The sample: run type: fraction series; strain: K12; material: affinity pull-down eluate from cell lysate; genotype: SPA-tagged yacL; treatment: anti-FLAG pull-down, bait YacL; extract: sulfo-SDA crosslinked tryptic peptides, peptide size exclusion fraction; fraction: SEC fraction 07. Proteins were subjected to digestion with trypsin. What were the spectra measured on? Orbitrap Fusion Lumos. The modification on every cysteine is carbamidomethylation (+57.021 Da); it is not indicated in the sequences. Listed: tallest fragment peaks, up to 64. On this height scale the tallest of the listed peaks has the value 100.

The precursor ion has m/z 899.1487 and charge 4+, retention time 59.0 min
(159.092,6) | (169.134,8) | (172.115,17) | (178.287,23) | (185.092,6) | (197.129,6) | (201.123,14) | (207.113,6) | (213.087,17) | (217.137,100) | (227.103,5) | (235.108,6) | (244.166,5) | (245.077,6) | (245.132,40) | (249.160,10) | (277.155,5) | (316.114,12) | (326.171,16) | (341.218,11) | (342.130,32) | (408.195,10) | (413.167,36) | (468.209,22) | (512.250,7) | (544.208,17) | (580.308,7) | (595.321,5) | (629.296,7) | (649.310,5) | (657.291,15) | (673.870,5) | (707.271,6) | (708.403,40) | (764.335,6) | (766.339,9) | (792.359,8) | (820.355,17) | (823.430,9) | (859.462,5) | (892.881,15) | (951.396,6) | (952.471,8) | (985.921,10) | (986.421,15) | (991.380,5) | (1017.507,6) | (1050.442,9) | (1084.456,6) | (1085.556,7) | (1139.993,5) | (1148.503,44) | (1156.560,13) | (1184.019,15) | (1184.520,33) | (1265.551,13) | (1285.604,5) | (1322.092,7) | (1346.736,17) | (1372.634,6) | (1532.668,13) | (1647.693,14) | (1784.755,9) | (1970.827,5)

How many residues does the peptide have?
It has 29 residues.

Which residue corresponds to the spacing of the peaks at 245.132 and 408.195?
The step is 163.063; tyrosine (Y) has residue mass 163.063 and matches it.

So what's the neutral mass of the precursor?
Multiplying (m/z − 1.00728) by 4 gives a neutral mass of 3592.566 Da.

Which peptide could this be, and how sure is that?
MIYPDEAMLYAPVEWHDCSEGFEDIRYEK
Confidence: very strong

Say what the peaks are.
immonium W at 159.092, internal PV-CO at 169.134, internal PD-CO at 185.092, internal PV at 197.129, internal YA-CO at 207.113, internal PD at 213.087, a2 at 217.137, internal YA at 235.108, internal DE at 245.077, b2 at 245.132, internal IY-CO at 249.160, internal IY at 277.155, internal DEA at 316.114, internal PVE at 326.171, internal PDE at 342.130, b3 at 408.195, internal PDEA at 413.167, internal PVEW at 512.250, internal PDEAM at 544.208, y4 at 595.321, internal PVEWH at 649.310, internal PDEAML at 657.291, y5 at 708.403, internal PVEWHD at 764.335, a7 at 792.359, b7 at 820.355, y6 at 823.430, y14 2+ at 892.881, b8 at 951.396, y7 at 952.471, y15 2+ at 985.921, y15 2+ isotope at 986.421, y16 2+ at 1050.442, y18-NH3 2+ at 1139.993, y18 2+ at 1148.503, y9 at 1156.560, y19 2+ at 1184.019, y19 2+ isotope at 1184.520, y20 2+ at 1265.551, y10 at 1285.604, y21 2+ at 1322.092, y11 at 1372.634, y12 at 1532.668, y13 at 1647.693, y14 at 1784.755, y15 at 1970.827

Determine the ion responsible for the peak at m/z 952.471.
The peak at m/z 952.471 belongs to y7, i.e. the last 7 residues (EDIRYEK), charge 1+.